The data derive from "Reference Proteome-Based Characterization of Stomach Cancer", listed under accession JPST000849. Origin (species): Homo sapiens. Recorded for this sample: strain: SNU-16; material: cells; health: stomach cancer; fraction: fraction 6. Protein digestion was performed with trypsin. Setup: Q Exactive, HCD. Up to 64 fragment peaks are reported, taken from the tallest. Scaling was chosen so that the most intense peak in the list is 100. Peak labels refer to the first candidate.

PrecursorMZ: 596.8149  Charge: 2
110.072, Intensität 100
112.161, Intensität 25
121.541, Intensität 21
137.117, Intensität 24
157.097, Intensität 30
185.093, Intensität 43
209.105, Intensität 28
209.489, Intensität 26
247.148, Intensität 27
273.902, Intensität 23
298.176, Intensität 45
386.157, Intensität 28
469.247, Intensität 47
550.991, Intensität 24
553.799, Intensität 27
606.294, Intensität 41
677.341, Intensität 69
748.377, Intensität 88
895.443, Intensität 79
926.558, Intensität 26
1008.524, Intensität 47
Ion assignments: y5 at 469.247, y6 at 606.294, y7 at 677.341, y8 at 748.377, y9 at 895.443, y10 at 1008.524, b2 at 185.093, b3 at 298.176, a2 at 157.097, internal AH at 209.105, immonium H at 110.072
Proposed peptides:
* SPLFAAHGGSSR[+6.0201]	very strong
Formula: C45[13C]6H79N17O16
Calculated monoisotopic mass: 1191.6092 Da
Matched intensity: 71%
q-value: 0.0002
Observed mass: 1191.615 Da
Order taken from the database: S1-P2, G8-R12